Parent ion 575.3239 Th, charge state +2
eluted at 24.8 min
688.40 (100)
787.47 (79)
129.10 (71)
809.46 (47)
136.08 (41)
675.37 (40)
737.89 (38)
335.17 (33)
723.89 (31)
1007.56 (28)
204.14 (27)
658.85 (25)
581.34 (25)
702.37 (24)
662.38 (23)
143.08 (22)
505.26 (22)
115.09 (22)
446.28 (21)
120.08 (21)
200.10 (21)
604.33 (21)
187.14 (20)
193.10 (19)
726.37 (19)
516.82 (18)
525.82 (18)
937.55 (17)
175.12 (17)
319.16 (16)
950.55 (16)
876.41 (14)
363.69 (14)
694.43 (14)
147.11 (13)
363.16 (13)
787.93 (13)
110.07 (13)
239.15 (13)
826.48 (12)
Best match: AAGYVIEAVTR
Reliability: confident
Alternatives: -
Modified residues: none
Formula: C51H84N14O16
Precursor mass error: +12.4 ppm
Intensity explained: 37%
Bonds covered: 6 of 10
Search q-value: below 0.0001
Protein match: Bifunctional ligase/repressor BirA (birA, Q728P6)
Location: 49-59
Organism: Nitratidesulfovibrio vulgaris
Measured neutral mass: 1148.633 Da
Stretches of unproven order: I6-E7, A8-T10
Labelled peaks: a2 = 115.09 | imm. Y = 136.08 | b2 = 143.08 | y1 = 175.12 | b3 = 200.10 | a4 = 335.17 | b4 = 363.16 | y4 = 446.28 | y6 = 688.40 | y7 = 787.47 | y9 = 1007.56

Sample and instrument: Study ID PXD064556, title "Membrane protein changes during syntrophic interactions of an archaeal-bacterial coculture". The study's record names Nitratidesulfovibrio vulgaris str. Hildenborough and Methanococcus maripaludis S2. Experimental condition: material: whole cells; medium: CCMA medium, anaerobic, 37 °C; time: stationary phase. The proteins were cleaved with trypsin. The spectra come from Orbitrap Exploris 480, and fragmentation was by HCD.